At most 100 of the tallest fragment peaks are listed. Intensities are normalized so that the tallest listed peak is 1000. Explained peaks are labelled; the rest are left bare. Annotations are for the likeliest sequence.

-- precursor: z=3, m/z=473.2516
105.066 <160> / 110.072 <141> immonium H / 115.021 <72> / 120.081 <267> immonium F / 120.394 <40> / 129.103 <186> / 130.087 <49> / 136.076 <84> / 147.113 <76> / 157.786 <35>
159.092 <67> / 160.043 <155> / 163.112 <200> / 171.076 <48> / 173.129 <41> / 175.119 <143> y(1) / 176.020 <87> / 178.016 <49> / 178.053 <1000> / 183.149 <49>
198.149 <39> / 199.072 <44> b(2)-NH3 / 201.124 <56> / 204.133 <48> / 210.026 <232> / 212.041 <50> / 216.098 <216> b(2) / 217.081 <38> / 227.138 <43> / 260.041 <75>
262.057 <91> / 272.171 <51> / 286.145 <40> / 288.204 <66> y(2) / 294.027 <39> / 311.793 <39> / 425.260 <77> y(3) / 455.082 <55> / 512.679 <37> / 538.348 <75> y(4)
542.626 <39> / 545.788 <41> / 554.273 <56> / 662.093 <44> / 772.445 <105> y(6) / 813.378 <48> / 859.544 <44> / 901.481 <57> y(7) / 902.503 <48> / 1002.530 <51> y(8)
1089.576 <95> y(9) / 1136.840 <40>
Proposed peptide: SQISTESFLHLR (99%)
Molecular formula: C62H100N18O20
Monoisotopic mass: 1416.7361 Da
Cleavages seen: 9 of 11
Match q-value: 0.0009
From protein: 5-oxoprolinase (OPLAH, O14841)
Protein's organism: Homo sapiens
Observed mass: 1416.733 Da
Residues whose order the peaks leave open: S1-Q2, S7-F8

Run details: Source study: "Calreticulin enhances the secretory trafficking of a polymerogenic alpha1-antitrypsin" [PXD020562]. Sample origin: Homo sapiens. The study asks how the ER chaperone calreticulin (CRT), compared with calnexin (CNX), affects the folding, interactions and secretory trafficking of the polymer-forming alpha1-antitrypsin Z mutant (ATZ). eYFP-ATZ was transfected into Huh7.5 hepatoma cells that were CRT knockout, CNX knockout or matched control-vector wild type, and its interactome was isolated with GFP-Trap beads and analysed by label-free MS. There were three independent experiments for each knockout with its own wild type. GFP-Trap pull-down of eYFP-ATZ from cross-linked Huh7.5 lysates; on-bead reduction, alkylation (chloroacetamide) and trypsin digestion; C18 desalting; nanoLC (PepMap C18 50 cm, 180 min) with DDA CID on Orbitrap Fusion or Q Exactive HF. Sample conditions: strain: Huh7.5; material: hepatoma cells; treatment: transfected with eYFP-ATZ; extract: GFP-Trap pull-down of eYFP-ATZ. Proteolysis was carried out with trypsin. The data were collected using HCD fragmentation.